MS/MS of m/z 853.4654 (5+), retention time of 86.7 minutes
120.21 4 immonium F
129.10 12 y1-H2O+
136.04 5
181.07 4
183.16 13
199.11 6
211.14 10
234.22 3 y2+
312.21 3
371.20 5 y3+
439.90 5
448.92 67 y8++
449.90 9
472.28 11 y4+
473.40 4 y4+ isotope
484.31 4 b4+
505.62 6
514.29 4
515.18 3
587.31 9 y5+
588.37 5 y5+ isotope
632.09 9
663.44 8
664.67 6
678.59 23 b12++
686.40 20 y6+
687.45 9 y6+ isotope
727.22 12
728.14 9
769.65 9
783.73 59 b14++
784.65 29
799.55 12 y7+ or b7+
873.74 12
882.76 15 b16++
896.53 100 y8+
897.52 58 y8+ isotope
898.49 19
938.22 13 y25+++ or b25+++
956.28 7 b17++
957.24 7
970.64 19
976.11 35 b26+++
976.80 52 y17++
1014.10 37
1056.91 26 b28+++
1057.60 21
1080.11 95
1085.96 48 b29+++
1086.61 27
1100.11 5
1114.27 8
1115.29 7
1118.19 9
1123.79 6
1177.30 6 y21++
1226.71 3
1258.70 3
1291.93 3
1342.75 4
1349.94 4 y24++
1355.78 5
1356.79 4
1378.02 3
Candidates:
- KLLEGEESRISLPLPTFSSLNLRETNLESLPLVDTHSK (90%)
Formula: C188H312N50O62 | Monoisotopic mass: 4262.2798 Da | Intensity explained: 58% | Bond coverage: 15 of 37 | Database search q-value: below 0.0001 | Stretches of unproven order: K1-E4, G5-L12, P13-L14, P15-T16, S18-N21, L22-N26, L27-E28, P31-L32, S37-K38

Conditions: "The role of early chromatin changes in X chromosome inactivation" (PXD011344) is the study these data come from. The origin of the sample is Mus musculus. The sample: strain: TX1072 female embryonic stem cell line or derived clone; material: embryonic stem cell nuclear extract; extract: anti-FLAG immunoprecipitation, on-bead digest. Digestion of the proteins employed trypsin. The peptide ions were fragmented by HCD; the mass spectrometer was Orbitrap Fusion. The fragment scans are low resolution (about ±0.5 m/z).